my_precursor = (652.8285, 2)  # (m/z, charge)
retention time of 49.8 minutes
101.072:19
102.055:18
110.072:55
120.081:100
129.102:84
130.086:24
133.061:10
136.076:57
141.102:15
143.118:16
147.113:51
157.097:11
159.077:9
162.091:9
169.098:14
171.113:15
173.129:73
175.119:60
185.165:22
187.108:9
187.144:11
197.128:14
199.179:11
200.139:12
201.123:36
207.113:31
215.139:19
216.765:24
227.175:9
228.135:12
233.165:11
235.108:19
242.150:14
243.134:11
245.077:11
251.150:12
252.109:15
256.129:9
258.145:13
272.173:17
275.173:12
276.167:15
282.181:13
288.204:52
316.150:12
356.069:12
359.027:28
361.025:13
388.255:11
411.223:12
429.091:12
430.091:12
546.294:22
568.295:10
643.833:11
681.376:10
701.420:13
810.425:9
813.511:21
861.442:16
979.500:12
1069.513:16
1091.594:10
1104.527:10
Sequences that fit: {"SLDQC(cam)AEILQK": 0.99}
Modified residues: carbamidomethylation on C5; Monoisotopic mass: 1303.6442 Da; Explained intensity: 29%; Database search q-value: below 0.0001; Precursor neutral mass: 1303.642 Da; Order not fixed by the main ion series: S1-L2, A6-I8
Fragment ions:
101.072:19 <immonium Q>
102.055:18 <immonium E>
110.072:55 <none>
120.081:100 <none>
129.102:84 <y(1)-H2O>
130.086:24 <y(1)-NH3>
133.061:10 <none>
136.076:57 <none>
141.102:15 <none>
143.118:16 <none>
147.113:51 <y(1)>
157.097:11 <none>
159.077:9 <none>
162.091:9 <none>
169.098:14 <none>
171.113:15 <none>
173.129:73 <a(2)>
175.119:60 <none>
185.165:22 <none>
187.108:9 <none>
187.144:11 <none>
197.128:14 <none>
199.179:11 <none>
200.139:12 <none>
201.123:36 <b(2)>
207.113:31 <none>
215.139:19 <none>
216.765:24 <none>
227.175:9 <none>
228.135:12 <none>
233.165:11 <none>
235.108:19 <none>
242.150:14 <none>
243.134:11 <none>
245.077:11 <none>
251.150:12 <none>
252.109:15 <none>
256.129:9 <none>
258.145:13 <y(2)-NH3>
272.173:17 <none>
275.173:12 <y(2)>
276.167:15 <none>
282.181:13 <none>
288.204:52 <none>
316.150:12 <b(3)>
356.069:12 <none>
359.027:28 <none>
361.025:13 <none>
388.255:11 <y(3)>
411.223:12 <none>
429.091:12 <none>
430.091:12 <none>
546.294:22 <none>
568.295:10 <none>
643.833:11 <none>
681.376:10 <none>
701.420:13 <y(6)>
810.425:9 <none>
813.511:21 <none>
861.442:16 <y(7)>
979.500:12 <none>
1069.513:16 <none>
1091.594:10 <none>
1104.527:10 <y(9)>

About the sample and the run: The sample originates from Mus musculus. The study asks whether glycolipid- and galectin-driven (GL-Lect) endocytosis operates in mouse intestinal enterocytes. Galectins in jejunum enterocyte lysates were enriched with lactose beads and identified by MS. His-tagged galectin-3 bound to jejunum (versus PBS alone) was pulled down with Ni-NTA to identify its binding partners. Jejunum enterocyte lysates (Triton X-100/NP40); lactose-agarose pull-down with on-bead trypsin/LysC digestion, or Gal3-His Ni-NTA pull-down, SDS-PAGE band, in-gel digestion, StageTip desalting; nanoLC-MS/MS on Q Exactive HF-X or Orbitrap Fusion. Proteins were cut into peptides with trypsin. Precursors were fragmented using HCD.